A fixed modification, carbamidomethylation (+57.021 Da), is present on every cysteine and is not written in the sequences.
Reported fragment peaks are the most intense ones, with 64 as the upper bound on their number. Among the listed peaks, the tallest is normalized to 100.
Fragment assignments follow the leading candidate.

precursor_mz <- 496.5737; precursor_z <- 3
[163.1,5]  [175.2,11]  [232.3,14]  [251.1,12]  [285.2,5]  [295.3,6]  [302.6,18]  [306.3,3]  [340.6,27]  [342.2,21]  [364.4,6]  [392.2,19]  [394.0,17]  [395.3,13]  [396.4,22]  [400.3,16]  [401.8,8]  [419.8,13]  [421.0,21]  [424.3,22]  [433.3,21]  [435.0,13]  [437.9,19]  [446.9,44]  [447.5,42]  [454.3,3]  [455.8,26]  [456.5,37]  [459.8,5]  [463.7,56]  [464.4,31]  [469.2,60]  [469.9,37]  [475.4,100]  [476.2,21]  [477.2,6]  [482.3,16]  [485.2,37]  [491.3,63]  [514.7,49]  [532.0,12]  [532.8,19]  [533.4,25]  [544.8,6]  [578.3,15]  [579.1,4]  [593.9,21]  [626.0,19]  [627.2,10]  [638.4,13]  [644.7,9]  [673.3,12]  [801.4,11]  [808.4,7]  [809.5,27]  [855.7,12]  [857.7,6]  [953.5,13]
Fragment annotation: {"y(1) +R": 175.2, "y(4) +QM[+15.9949]Q": 578.3, "y(6) +TE": 808.4, "y(7)++ +E": 469.2, "b(5)++": 340.6, "b(7)++ +TE": 455.8, "y(2)-H2O": 285.2, "b(7)-H2O++": 446.9, "y(8)++ or b(4)-H2O": 533.4, "y(4) iso1": 579.1}
Peptide matches:
1) RHEKETEQM[+15.9949]QR: 95%
Mods: oxidation on M9
Calculated monoisotopic mass: 1486.6947 Da
Precursor mass error: +3.1 ppm
Intensity explained: 19%
Organism: Mus musculus

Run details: Origin (species): Mus musculus. Experimental condition: strain: 4T1; material: extracellular vesicles; treatment: vehicle (cremophor); time: 72 h; medium: EV-depleted medium with 5% FBS. MS used: LTQ Orbitrap Elite. Expect fragment mass errors of up to 0.5 m/z.